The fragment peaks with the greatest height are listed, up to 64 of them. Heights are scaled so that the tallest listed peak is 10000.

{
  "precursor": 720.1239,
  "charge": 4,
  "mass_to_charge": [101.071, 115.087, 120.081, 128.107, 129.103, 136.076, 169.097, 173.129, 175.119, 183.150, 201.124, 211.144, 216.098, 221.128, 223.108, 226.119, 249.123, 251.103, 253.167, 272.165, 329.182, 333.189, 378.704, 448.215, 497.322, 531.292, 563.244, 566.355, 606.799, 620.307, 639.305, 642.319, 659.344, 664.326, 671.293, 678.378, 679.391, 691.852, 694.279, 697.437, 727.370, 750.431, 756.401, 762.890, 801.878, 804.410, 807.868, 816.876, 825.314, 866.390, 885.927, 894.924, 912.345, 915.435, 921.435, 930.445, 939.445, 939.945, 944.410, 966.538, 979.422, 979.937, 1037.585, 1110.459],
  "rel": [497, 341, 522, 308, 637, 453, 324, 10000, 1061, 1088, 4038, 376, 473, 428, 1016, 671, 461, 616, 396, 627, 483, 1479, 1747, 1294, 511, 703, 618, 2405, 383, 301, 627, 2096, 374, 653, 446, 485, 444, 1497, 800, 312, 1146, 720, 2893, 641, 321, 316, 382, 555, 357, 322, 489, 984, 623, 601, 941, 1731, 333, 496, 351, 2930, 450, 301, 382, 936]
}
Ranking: {"GLRRT(ph)PPPEAGAVAATSQAPIPQGTTPR": "fairly confident"}
Formula: C120H202N39O41P | Calculated monoisotopic mass: 2876.4658 Da | Mass error: +0.2 ppm | Cleavages seen: 12 of 27 | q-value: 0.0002 | Observed mass: 2876.466 Da
Fragment ions: 101.071 immonium Q | 175.119 y1 | 378.704 y7++ | 531.292 y5 | 566.355 b5-H3PO4 | 606.799 b11++ | 642.319 b12++ | 659.344 y6 | 664.326 b5 | 678.378 b14-H3PO4++ | 691.852 b13++ | 727.370 b14++ | 756.401 y7 | 762.890 b15++ | 804.410 b16-H2O++ | 966.538 y9 | 1037.585 y10

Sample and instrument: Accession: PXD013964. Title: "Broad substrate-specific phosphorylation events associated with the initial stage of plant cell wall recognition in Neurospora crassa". Organism of origin: Neurospora crassa. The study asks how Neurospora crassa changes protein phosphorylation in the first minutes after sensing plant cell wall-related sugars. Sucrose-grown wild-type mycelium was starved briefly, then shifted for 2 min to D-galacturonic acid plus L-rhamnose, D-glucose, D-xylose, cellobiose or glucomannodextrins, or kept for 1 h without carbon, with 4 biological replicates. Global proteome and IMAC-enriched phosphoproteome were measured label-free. Sample details: strain: FGSC 2489; genotype: wild type; medium: Vogel's salts, pre-grown on 2% sucrose; treatment: D-galacturonic acid + L-rhamnose; dose: 1 mM each; time: 2 minute; extract: IMAC phosphopeptide enrichment. The sample was digested using trypsin. The measurements were made on Q Exactive.